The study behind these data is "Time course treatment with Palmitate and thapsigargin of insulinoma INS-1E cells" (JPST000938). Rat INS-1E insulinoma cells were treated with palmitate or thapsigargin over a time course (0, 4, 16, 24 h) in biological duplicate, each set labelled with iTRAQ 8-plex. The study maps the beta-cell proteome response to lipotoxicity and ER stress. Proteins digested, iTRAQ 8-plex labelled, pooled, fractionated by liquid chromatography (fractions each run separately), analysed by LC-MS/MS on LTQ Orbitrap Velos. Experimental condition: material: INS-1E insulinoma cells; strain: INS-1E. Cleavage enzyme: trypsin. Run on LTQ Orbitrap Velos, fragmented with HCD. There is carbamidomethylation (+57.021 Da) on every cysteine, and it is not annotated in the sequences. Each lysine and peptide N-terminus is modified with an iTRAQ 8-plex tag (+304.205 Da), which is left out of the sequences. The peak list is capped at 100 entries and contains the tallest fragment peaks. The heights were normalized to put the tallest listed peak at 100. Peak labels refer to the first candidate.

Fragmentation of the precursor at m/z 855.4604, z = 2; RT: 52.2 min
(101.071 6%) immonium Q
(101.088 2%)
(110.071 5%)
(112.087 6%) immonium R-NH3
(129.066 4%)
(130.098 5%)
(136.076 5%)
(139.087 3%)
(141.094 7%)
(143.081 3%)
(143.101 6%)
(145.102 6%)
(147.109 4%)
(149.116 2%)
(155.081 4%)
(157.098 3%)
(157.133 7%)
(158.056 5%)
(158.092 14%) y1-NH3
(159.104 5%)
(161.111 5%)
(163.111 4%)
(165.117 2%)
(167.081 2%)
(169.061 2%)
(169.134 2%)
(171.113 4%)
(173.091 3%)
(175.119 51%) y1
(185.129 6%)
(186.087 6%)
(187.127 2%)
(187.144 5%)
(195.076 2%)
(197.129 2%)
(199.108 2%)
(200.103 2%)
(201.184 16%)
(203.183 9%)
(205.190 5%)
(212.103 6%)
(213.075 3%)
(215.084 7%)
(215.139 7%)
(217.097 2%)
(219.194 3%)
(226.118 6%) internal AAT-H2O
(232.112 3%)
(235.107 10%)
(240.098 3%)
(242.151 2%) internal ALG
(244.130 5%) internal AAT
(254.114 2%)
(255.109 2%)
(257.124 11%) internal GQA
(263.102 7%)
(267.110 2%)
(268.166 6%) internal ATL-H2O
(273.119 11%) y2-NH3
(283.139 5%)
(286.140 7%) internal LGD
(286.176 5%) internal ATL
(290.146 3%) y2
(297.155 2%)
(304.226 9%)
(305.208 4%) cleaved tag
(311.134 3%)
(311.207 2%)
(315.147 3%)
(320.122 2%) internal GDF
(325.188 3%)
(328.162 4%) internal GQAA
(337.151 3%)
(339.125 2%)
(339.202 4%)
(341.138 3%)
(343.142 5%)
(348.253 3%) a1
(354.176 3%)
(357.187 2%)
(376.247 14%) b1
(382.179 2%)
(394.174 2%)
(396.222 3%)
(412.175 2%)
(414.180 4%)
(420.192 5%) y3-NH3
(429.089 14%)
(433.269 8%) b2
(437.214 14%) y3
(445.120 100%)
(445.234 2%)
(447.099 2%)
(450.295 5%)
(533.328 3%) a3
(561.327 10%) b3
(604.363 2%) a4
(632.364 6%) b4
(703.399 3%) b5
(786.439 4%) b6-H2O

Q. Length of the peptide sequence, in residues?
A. Residues: 14.

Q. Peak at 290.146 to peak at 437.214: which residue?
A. The peaks are 147.068 apart, matching phenylalanine (F) with residue mass 147.068.

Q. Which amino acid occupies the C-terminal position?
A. Arginine, written R.

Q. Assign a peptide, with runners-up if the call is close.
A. AGQAATLALGDFDR
Confidence: near certain